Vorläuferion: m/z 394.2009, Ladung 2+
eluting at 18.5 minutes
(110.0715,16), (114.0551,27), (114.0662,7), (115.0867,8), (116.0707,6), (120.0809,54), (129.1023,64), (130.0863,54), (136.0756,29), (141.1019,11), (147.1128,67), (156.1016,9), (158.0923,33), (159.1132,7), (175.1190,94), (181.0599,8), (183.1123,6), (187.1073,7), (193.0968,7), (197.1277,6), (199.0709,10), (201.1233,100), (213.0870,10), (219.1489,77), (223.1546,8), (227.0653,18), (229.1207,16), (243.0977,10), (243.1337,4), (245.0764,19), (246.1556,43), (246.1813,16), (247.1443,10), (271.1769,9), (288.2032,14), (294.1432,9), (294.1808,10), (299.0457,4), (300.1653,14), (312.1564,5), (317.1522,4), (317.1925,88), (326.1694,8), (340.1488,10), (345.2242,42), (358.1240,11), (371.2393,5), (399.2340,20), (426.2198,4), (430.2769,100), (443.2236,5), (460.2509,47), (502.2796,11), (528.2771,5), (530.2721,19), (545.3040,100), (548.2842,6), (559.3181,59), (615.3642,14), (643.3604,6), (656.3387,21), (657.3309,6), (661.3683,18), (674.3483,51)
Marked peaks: 114.0551 b1, 158.0923 y1-NH3, 175.1190 y1, 243.0977 b2, 246.1556 y2, 300.1653 y3-NH3, 317.1925 y3, 358.1240 b3, 430.2769 y4, 528.2771 y5-NH3, 545.3040 y5, 656.3387 y6-H2O, 674.3483 y6
Putative peptide: [+42.0106]-AEDLAAR
Confidence: high
Molecular formula: C32H54N10O13
Mass error: +0.1 ppm
Backbone bonds with an ion: 6 of 6
Protein match: ATP-dependent 6-phosphofructokinase (LOC724724, A0A7M7MPG4)
Protein positions: 79-85
Taxon: Apis mellifera
Order not shown by the fragments: none

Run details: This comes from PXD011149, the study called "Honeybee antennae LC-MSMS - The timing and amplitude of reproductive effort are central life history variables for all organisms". Taxon: Apis mellifera. enzyme=trypsin. What were the spectra measured on? Q Exactive.